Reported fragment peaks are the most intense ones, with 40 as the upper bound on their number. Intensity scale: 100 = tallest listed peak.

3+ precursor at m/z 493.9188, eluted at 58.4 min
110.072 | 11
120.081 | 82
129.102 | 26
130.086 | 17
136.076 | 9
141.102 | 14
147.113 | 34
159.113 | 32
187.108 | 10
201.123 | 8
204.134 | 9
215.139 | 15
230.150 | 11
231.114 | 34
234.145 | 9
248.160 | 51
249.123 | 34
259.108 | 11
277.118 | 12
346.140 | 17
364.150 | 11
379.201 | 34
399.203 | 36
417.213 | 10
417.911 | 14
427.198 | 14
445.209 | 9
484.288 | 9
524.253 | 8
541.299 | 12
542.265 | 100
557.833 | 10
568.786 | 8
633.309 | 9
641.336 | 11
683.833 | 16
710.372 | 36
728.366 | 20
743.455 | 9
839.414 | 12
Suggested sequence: ITEFCHRFLEGK (confidence 90%)
PTMs: none | Chemical formula: C67H102N18O18S | Theoretical neutral mass: 1478.7340 Da | Mass error: +0.4 ppm | Share of listed intensity explained: 28% | Bonds covered: 5 of 11 | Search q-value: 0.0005 | Protein match: Protein disulfide-isomerase (P4hb, P09103) | Position in protein: 341-352 | Residues whose order the peaks leave open: F4-E10
Fragment assignments: 110.072 is imm H | 120.081 is imm F | 129.102 is y1-H2O | 130.086 is y1-NH3 | 147.113 is y1 | 187.108 is y2-NH3 | 204.134 is y2 | 215.139 is b2 | 568.786 is y9²⁺ | 633.309 is y10²⁺ | 683.833 is y11²⁺

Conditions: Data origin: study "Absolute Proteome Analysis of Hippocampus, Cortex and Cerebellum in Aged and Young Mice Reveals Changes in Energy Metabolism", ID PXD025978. Sample organism: Mus musculus. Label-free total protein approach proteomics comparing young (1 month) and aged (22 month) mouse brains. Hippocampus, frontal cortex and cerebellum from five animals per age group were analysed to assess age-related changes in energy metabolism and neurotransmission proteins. The sample: strain: C57BL/10J; extract: SDS lysate, MED FASP LysC and trypsin digest. The digesting enzyme was trypsin. Precursors were fragmented using HCD; instrument: Q Exactive HF.